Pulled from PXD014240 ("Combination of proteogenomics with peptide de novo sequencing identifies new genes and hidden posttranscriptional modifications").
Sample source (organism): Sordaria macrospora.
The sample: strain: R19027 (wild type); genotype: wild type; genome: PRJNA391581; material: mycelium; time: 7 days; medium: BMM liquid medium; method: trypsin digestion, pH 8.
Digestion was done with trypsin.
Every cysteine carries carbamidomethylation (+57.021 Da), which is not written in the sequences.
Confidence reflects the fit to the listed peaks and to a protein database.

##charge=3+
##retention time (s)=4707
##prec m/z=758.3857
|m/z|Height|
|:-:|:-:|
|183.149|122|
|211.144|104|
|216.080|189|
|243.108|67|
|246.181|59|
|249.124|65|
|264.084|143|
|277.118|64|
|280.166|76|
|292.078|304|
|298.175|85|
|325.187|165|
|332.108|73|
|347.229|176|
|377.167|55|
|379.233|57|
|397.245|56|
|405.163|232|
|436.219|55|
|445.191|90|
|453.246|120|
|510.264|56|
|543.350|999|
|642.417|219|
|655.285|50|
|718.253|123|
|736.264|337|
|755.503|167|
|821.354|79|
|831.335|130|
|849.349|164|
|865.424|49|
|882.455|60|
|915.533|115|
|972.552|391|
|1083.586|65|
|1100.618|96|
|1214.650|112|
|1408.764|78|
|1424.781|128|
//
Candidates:
1. CMISEDIPLNQGCLVPVTVK: secure
Mods: only the fixed ones | Precursor mass error: +3.8 ppm | Bond coverage: 13 of 19 | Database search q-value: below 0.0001 | From protein: 5-oxoprolinase (SMACR_03136, A0A8S8ZXX1) | Measured neutral mass: 2272.135 Da
Interpreted peaks:
246.181	y2 +VK
347.229	y3 +T
543.350	y5 +PV
642.417	y6 +V
755.503	y7 +L
915.533	y8 +C
972.552	y9 +G
1100.618	y10 +Q
1214.650	y11 +N
1424.781	y13 +PL
292.078	b2 +CM
405.163	b3 +I
736.264	b6 +SED
849.349	b7 +I
1083.586	y10-NH3
718.253	b6-H2O
831.335	b7-H2O
264.084	a2
377.167	a3
821.354	a7
183.149	internal-IP-CO
211.144	internal-IP
243.108	internal-NQ
280.166	internal-PVT-H2O
298.175	internal-PVT
325.187	internal-PLN
332.108	internal-SED
397.245	internal-VPVT
445.191	internal-ISED
453.246	internal-PLNQ
510.264	internal-PLNQG